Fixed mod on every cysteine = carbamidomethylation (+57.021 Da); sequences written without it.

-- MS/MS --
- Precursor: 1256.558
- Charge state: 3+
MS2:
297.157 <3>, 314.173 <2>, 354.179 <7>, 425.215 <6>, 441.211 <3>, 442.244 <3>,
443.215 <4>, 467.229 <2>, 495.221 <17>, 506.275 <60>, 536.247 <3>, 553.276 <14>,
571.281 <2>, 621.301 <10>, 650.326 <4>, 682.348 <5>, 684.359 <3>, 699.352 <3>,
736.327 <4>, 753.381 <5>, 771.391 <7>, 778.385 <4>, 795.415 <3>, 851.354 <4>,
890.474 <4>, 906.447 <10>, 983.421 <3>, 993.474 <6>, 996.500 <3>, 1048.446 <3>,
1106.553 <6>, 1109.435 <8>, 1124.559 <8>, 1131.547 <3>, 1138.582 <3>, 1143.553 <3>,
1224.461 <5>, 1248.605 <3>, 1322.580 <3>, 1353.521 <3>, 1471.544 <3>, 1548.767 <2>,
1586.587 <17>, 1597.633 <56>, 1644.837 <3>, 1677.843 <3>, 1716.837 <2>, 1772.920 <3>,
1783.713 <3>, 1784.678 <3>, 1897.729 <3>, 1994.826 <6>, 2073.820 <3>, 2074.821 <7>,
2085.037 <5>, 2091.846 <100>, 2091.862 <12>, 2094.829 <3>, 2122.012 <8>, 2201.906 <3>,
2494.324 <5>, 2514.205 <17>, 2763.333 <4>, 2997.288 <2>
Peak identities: 297.157 [internal QPA] | 314.173 [b3] | 354.179 [internal PQQ] | 425.215 [internal QQPA] | 441.211 [internal SPQQ] | 443.215 [b4] | 495.221 [internal PPNGE] | 506.275 [y4] | 553.276 [internal PAQQQ] | 621.301 [y5] | 650.326 [internal PQQPAQ] | 684.359 [b7] | 736.327 [y6] | 753.381 [b8-H2O] | 771.391 [b8] | 851.354 [y7] | 996.500 [b10] | 1106.553 [b11-H2O] | 1109.435 [y9] | 1124.559 [b11] | 1224.461 [y10] | 1353.521 [y11] | 1548.767 [b15] | 1597.633 [y13] | 1783.713 [y15] | 1897.729 [y16] | 2073.820 [y18-H2O] | 2074.821 [y18-NH3] | 2091.846 [y18] | 2201.906 [y19-H2O] | 2997.288 [y26]
What it could be:
  LAEELGASPQQPAQQQPPNGEPFEDEEDDDPYAR 99%
Modifications: none | Molecular formula: C160H235N43O63 | Monoisotopic mass: 3766.6507 Da | Explained intensity: 70% | Bond coverage: 18 of 33 | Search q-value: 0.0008 | Protein's organism: Streptomyces rimosus | Precursor neutral mass: 3766.652 Da

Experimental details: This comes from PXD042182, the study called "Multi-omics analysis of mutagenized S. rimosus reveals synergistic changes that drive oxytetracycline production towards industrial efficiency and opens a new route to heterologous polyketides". Species sampled: Streptomyces rimosus subsp. rimosus. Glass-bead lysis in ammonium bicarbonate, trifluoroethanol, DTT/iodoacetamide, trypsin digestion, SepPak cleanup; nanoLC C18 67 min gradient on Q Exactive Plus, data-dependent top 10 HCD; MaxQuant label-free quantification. Sample conditions: material: cells. Enzyme: trypsin. Processing: isotope clusters collapsed and converted to charge 1; other peaks left as measured.